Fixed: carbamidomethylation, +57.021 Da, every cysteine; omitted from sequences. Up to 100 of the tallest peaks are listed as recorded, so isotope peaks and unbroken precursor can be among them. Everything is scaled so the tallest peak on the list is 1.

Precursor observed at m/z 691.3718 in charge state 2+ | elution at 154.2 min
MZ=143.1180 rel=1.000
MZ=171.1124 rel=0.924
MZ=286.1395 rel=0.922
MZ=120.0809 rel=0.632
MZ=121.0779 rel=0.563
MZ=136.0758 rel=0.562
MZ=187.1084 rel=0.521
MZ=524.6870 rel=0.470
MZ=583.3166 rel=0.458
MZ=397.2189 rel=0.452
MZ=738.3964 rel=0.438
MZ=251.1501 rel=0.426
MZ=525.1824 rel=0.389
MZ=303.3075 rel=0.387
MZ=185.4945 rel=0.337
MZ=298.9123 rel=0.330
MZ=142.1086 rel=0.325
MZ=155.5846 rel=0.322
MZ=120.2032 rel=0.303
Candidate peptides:
#1 GLDVDSLVVSHIQ 60%
Labelled peaks: 143.12 a2; 171.11 b2; 187.11 int VS; 251.15 int HI; 286.14 b3; 397.22 y3; 583.32 y5

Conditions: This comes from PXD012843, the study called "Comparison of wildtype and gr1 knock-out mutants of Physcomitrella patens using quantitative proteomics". This one is from Physcomitrium patens. enzyme=trypsin. Spectra were acquired by HCD fragmentation; the instrument was Q Exactive.